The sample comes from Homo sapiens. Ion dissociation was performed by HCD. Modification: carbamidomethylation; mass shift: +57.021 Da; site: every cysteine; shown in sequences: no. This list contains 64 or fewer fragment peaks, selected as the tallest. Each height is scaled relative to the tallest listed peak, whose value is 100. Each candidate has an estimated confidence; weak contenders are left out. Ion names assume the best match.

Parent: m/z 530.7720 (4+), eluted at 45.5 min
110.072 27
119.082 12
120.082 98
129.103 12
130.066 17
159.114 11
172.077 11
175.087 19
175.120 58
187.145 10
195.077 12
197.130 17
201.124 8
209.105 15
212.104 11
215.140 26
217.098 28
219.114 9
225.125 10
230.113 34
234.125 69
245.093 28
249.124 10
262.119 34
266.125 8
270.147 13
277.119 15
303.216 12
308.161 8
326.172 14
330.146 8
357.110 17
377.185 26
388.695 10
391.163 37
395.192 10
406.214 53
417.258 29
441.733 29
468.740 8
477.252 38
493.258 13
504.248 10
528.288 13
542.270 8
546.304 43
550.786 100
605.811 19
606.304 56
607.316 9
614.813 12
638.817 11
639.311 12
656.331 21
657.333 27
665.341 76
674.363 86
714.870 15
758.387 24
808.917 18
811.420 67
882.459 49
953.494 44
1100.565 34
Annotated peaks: 175.120 (y1+), 303.216 (y2+), 417.258 (y3+), 546.304 (y4+), 674.363 (y5+), 811.420 (y6+), 406.214 (y6++), 882.459 (y7+), 441.733 (y7++), 953.494 (y8+), 477.252 (y8++), 1100.565 (y9+), 550.786 (y9++), 614.813 (y10++), 665.341 (y11++), 714.870 (y12++), 758.387 (y13++), 808.917 (y14++), 262.119 (b2+), 391.163 (b3+), 504.248 (b4+), 528.288 (y4-H2O+), 657.333 (y5-NH3+), 468.740 (y8-NH3++), 542.270 (y9-NH3++), 605.811 (y10-H2O++), 606.304 (y10-NH3++), 656.331 (y11-H2O++), 245.093 (b2-NH3+), 234.125 (a2+), 187.145 (internal-LT-CO), 197.130 (internal-LT-H2O), 201.124 (internal-VT), 209.105 (internal-AH), 212.104 (internal-TQ-H2O), 215.140 (internal-LT), 219.114 (internal-FA), 230.113 (internal-TQ), 249.124 (internal-FE-CO), 266.125 (internal-HQ), 277.119 (internal-FE), 377.185 (internal-TQF), 110.072 (imm. H), 120.082 (imm. F)
Sequences that fit:
1. NFELTSVTQFAAHQENKR	very strong
Chemical formula: C92H142N28O30
Precursor error: +6.7 ppm
Measured neutral mass: 2119.059 Da
Stretches of unproven order: N1-F2